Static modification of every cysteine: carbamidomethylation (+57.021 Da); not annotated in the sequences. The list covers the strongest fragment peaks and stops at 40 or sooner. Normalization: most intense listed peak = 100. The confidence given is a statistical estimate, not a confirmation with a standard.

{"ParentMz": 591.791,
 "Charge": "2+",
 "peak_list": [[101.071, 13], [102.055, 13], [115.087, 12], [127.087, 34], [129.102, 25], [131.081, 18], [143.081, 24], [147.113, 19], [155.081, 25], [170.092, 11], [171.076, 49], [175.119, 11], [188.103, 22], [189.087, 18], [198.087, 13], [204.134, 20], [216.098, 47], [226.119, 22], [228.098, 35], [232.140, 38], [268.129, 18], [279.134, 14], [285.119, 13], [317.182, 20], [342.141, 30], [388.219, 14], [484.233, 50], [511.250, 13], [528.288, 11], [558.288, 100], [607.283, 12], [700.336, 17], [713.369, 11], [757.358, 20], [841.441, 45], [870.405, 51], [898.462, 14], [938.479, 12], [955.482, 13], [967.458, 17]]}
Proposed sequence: GGP[Oxidation]GGP[Oxidation]GLP[Oxidation]GP[Oxidation]AGK
Est. probability: 0.70
Labelled peaks: y1-18 129.10; y1 147.11; y2 204.13; b3 228.10; b4 285.12; b5 342.14; y4 388.22; int(P[Oxidation]GGP[Oxidation]GL) 511.25; y6 558.29; b8-18 607.28; y9 841.44; y10 898.46; y11 955.48

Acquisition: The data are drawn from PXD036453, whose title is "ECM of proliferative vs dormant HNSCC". Species in the dataset: Homo sapiens and Mus musculus. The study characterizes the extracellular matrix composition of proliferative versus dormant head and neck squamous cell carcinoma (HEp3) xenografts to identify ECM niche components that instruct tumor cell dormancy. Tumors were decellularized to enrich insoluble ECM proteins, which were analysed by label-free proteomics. Recorded for this sample: strain: HEp3; material: tumor xenograft; health: head and neck squamous cell carcinoma; tumor state: dormant; extract: decellularized ECM-enriched insoluble fraction. Digestion was done with trypsin. Mass spectrometer: LTQ Orbitrap Velos.